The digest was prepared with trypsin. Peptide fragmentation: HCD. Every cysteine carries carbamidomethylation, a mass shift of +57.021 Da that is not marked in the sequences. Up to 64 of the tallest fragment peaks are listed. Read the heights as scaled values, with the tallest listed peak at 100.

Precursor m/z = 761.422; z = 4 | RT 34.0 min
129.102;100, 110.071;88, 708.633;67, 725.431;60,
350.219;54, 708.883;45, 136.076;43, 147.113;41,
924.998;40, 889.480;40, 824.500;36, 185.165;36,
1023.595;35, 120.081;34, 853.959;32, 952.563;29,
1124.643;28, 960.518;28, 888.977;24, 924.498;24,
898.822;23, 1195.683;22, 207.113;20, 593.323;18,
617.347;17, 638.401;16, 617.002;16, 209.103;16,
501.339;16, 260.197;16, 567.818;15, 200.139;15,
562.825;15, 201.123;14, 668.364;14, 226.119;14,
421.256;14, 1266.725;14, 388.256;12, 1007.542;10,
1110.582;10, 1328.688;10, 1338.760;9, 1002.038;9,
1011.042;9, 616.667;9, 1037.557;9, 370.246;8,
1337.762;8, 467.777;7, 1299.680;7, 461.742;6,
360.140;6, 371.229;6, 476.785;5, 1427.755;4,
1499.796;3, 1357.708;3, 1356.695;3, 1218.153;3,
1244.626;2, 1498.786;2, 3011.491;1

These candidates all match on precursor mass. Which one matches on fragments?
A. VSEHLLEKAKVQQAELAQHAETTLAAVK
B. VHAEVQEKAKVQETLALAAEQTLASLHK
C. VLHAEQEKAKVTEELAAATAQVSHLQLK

C, namely VLHAEQEKAKVTEELAAATAQVSHLQLK. Matching the b and y ions to the spectrum gives 6 for A, 1 for B and 22 for C.

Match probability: 99%
Assigned peaks: 110.071 [imm. H]; 129.102 [y1-H2O]; 147.113 [y1]; 185.165 [a2]; 200.139 [internal KA]; 201.123 [internal VT]; 209.103 [internal HA]; 260.197 [y2]; 350.219 [b3]; 360.140 [internal TEE]; 370.246 [y3-H2O]; 371.229 [y3-NH3]; 388.256 [y3]; 421.256 [b4]; 467.777 [y8-H2O++]; 476.785 [y8++]; 501.339 [y4]; 562.825 [y10++]; 567.818 [b10++]; 616.667 [b17+++]; 617.002 [b17+++ isotope]; 617.347 [b11++]; 638.401 [y5]; 725.431 [y6]; 824.500 [y7]; 888.977 [b16++]; 889.480 [b16++ isotope]; 924.498 [b17++]; 924.998 [b17++ isotope]; 952.563 [y8]; 1023.595 [y9]; 1124.643 [y10]; 1195.683 [y11]; 1266.725 [y12]; 1337.762 [y13]; 1338.760 [y13 isotope]